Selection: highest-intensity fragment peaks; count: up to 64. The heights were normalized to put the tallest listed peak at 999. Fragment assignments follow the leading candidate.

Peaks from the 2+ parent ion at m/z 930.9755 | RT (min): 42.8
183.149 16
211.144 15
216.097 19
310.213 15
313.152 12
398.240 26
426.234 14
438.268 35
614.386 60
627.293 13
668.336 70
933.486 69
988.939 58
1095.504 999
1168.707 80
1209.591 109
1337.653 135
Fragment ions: y6 (668.336), y10 (1095.504), b2 +TN (216.097), b3 +P (313.152), b4 +I (426.234), a4 (398.240), int PI-CO (183.149), int PI (211.144), int PIV (310.213), int PIVQ (438.268)
Possible sequences:
1. TNPIVQIPSQDGTSFTR (90%)
PTMs: none; Monoisotopic mass: 1859.9377 Da; Intensity explained: 70%; Taxon: Chlamydomonas reinhardtii; Observed mass: 1859.936 Da; Stretches of unproven order: T1-N2, V5-I7, P8-D11, G12-R17

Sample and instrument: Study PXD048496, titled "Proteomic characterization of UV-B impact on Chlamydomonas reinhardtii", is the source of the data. This one is from Chlamydomonas reinhardtii. Sample details: material: cells, membrane-enriched pellet; treatment: control (UV-B blocked); time: 16 h; medium: High Salt Medium. The peptides come from proteins digested with trypsin. What were the spectra measured on? Q Exactive HF.